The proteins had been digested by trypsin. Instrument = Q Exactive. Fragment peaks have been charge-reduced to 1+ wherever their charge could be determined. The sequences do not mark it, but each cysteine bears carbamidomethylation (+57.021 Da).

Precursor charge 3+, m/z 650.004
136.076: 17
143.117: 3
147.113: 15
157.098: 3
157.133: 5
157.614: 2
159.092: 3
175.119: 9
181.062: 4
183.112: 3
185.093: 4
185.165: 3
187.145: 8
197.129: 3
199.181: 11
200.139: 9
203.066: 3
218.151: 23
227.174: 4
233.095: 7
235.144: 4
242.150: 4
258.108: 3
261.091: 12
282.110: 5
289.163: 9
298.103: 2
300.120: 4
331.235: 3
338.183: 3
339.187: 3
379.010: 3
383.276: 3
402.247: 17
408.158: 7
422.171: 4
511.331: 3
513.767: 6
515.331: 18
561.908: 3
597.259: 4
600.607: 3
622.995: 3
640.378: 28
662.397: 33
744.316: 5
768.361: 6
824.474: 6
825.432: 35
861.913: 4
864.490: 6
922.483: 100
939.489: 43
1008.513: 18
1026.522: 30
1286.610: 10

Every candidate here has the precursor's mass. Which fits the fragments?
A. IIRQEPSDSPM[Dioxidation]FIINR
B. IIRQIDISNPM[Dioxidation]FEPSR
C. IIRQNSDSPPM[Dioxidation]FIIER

IIRQEPSDSPM[Dioxidation]FIINR, choice A.

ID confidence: probable, 90%
Peak assignments:
157.098	internal PS-CO
175.119	y1
185.093	internal PS
199.181	a2
203.066	internal SD
227.174	b2
233.095	internal PM[Dioxidation]-CO
258.108	internal QE
261.091	internal PM[Dioxidation]
282.110	internal PSD-H2O
289.163	y2
300.120	internal PSD
383.276	b3
402.247	y3
408.158	internal PM[Dioxidation]F
511.331	b4
513.767	b9++
515.331	y4
640.378	b5
662.397	y5
824.474	b7
825.432	y6
922.483	y7
939.489	b8
1008.513	b9-H2O
1026.522	b9
1286.610	b11